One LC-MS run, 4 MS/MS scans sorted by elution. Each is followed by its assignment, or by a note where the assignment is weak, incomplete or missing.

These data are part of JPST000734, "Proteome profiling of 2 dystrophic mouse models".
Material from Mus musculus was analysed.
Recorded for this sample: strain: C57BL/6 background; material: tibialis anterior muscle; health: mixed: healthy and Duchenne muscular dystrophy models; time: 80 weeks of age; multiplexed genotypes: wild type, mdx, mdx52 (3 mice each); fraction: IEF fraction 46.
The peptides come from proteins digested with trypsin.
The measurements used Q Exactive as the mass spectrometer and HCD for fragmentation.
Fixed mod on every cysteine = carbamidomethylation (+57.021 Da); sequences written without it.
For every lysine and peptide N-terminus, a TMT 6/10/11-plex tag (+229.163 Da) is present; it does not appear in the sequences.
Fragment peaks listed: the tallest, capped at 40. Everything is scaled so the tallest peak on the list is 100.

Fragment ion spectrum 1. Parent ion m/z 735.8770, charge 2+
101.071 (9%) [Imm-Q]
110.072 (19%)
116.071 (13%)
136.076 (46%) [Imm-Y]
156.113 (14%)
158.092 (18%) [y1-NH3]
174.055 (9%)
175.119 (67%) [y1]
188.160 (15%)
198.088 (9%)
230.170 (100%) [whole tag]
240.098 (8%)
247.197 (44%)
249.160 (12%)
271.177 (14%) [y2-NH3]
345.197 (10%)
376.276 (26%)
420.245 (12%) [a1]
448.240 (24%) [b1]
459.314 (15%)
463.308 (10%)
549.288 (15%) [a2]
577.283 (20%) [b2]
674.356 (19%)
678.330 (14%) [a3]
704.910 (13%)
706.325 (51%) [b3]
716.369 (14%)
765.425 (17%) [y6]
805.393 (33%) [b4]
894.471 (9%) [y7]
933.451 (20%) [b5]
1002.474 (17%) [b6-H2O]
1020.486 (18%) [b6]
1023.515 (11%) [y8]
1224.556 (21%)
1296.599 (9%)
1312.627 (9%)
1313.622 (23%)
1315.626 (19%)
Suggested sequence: W(diox)EEVQSYIR - fairly high, 90%
Precursor mass error: +2.8 ppm
Bond coverage: 7 of 8
Source protein: Kinectin (Ktn1, Q61595)
Residues: 500-508

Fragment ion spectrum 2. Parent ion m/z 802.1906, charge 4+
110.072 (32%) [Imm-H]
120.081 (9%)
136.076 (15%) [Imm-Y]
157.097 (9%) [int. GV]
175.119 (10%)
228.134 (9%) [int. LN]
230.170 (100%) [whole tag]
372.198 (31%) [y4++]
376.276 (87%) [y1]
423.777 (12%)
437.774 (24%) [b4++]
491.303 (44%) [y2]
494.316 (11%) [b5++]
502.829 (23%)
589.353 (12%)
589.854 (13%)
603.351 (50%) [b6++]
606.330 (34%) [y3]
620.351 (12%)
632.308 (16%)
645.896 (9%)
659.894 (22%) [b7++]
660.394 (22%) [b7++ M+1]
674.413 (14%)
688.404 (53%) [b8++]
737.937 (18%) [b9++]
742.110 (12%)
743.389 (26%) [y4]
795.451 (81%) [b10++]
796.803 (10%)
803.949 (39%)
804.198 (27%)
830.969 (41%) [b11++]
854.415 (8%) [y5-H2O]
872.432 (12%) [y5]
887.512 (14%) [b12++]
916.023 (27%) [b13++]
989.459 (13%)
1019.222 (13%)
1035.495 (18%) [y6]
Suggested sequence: KGTELW(diox)LGVDALGLNIYEHDDK - fairly high, 90%
Precursor mass error: +1.8 ppm
Bond coverage: 16 of 21
Source protein: Radixin (Rdx, P26043)
Residues: 212-233

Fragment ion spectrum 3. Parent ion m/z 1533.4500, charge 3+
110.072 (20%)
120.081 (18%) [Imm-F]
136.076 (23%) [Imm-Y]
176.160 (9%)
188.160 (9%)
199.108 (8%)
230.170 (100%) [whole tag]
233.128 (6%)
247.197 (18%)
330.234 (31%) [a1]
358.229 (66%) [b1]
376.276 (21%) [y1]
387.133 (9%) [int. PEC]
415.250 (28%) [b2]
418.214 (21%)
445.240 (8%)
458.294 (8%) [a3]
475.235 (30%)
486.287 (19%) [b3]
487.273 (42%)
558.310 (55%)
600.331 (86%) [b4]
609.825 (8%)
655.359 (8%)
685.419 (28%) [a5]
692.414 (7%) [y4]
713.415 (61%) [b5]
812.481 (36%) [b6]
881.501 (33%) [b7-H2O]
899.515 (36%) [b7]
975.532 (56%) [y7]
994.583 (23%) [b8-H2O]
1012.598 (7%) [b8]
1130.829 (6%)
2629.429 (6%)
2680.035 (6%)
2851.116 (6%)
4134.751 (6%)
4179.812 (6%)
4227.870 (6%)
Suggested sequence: QGANIVSLPECFNSPYGTTYFPDYAEKIPGESTQK at M+2 - fairly high, 85%
Bond coverage: 11 of 34
Source protein: Omega-amidase NIT2 (Nit2, Q9JHW2)
Residues: 34-68

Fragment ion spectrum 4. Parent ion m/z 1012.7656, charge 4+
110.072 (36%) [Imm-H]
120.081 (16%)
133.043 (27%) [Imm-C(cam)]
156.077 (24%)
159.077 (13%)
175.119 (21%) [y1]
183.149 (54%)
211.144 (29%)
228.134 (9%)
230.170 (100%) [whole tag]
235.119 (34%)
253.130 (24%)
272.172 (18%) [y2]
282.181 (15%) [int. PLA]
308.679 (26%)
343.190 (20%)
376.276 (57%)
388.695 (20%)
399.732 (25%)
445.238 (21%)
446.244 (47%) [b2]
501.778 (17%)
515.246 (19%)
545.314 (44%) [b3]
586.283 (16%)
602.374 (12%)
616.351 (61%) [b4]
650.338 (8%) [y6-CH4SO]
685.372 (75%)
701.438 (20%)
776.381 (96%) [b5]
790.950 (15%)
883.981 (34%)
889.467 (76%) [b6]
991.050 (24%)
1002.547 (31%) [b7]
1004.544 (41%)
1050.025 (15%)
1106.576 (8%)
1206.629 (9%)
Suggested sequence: SEVACLLASSDPLAQISEDKPYAELWM(ox)GTHPR at M+2 - low, 50%; or SEVACLLASSDPLAQ(deam)ISEDKPYAELWM(ox)GTHPR at M+1 - very low, 25%; or SEVACLLASSDPLAQISEDKPYAELW(ox)MGTHPR at M+2 - very low, 5%
Source protein: Mannose-6-phosphate isomerase (Mpi, Q924M7)
Residues: 25-56